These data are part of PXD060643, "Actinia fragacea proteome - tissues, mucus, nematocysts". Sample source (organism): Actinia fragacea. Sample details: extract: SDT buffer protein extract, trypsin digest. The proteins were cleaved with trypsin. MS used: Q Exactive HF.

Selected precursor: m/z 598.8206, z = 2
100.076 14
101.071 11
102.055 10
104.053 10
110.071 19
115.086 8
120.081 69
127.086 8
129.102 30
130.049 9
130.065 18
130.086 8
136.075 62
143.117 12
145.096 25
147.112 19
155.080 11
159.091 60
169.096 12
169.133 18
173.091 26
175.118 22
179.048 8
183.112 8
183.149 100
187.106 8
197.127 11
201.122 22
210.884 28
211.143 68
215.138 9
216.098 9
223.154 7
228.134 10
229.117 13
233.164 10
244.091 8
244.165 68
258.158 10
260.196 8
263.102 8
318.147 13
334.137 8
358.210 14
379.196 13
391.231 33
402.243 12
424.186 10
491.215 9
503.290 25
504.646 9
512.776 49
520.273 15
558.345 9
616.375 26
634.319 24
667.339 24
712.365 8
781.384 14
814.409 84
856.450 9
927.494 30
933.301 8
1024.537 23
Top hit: ATPLFFEFPK (confident, 99%)
Chemical formula: C61H85N11O14
Protein: Lysosomal alpha-glucosidase-like (LOC116308764, A0A6P8J4W8)
Observed mass: 1195.627 Da
Specificity: one end was not made by the enzyme
Residues whose order the peaks leave open: A1-T2
Assignments: 102.06 [immonium E], 120.08 [immonium F], 129.10 [y1-H2O], 130.09 [y1-NH3], 145.10 [a2], 147.11 [y1], 155.08 [b2-H2O], 173.09 [b2], 244.17 [y2], 358.21 [internal PLF], 391.23 [y3], 424.19 [internal FFE], 512.78 [y8++], 520.27 [y4], 634.32 [internal PLFFE], 667.34 [y5], 781.38 [internal PLFFEF], 814.41 [y6], 927.49 [y7], 1024.54 [y8]